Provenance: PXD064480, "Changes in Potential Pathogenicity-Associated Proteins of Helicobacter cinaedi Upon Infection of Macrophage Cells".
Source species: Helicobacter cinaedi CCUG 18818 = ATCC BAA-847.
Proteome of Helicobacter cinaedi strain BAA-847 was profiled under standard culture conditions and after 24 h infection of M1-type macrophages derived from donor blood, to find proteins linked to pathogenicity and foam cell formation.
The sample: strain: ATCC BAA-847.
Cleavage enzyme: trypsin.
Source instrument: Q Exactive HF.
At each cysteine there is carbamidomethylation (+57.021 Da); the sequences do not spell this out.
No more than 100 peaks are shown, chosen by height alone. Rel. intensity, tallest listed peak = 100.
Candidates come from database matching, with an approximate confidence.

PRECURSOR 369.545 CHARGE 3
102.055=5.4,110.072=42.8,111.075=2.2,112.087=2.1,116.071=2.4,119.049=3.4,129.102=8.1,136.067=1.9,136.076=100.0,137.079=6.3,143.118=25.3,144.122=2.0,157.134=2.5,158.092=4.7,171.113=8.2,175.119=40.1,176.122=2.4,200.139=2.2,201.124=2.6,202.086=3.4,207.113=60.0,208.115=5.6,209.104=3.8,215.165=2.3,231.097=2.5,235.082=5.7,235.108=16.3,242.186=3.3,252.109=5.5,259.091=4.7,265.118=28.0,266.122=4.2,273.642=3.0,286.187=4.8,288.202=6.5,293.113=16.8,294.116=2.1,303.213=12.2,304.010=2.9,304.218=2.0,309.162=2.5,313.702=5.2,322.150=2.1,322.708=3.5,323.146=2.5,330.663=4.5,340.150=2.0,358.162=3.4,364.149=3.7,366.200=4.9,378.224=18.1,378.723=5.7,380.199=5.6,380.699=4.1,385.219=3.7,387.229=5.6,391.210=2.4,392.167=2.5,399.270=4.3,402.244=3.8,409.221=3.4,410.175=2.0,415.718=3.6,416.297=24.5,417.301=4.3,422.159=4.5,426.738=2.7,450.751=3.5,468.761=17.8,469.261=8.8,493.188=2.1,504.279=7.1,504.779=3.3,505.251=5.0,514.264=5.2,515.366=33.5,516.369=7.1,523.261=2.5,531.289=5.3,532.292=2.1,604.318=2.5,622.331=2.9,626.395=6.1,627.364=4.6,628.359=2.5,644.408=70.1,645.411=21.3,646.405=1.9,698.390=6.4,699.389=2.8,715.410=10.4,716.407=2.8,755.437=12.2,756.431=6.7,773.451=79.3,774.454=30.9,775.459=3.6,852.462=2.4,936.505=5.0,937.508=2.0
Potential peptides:
  VAYEEVLKR (secure, 99%)
Mods: none
Chemical formula: C50H83N13O15
Explained intensity: 78%
Backbone bonds with an ion: 8 of 8
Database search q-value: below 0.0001
Protein match: Phosphoribosylaminoimidazole-succinocarboxamide synthase (purC, A0ABN0BBS4)
Location: 225-233
Taxon: Helicobacter cinaedi
Measured neutral mass: 1105.613 Da
Identified fragments: 136.076 -> imm Y, 773.451 -> y6, 644.408 -> y5, 207.113 -> internal AY-CO, 175.119 -> y1, 515.366 -> y4, 774.454 -> y6 iso1, 265.118 -> internal YE-CO, 143.118 -> a2, 416.297 -> y3, 645.411 -> y5 iso1, 378.224 -> y6-H2O²⁺, 468.761 -> y7²⁺, 293.113 -> internal YE, 235.108 -> internal AY, 303.213 -> y2, 755.437 -> y6-H2O, 469.261 -> y7²⁺ iso1, 171.113 -> b2, 516.369 -> y4 iso1, 504.279 -> y8²⁺, 756.431 -> y6-NH3, 137.079 -> imm Y iso1, 626.395 -> y5-H2O, 378.723 -> y6-H2O²⁺ iso1, 208.115 -> internal AY-CO iso1, 387.229 -> y6²⁺, 102.055 -> imm E, 313.702 -> y5-H2O²⁺, 936.505 -> y7, 286.187 -> y2-NH3, 259.091 -> internal EE, 158.092 -> y1-NH3, 399.270 -> y3-NH3, 417.301 -> y3 iso1, 266.122 -> internal YE-CO iso1, 364.149 -> internal AYE, 775.459 -> y6 iso2, 322.708 -> y5²⁺, 358.162 -> internal EEV, 242.186 -> internal LK, 504.779 -> y8²⁺ iso1, 231.097 -> internal EE-CO, 176.122 -> y1 iso1, 200.139 -> y3-NH3²⁺, 294.116 -> internal YE iso1, 112.087 -> imm R-NH3, 144.122 -> a2 iso1, 304.218 -> y2 iso1, 340.150 -> internal EEV-H2O, 937.508 -> y7 iso1
Further peaks fit a co-eluting peptide: VNHASIHALENLR (4+, m/z 369.20): 288.202 -> y2, 402.244 -> y3, 531.289 -> y4, 622.331 -> b6, 715.410 -> y6, 852.462 -> y7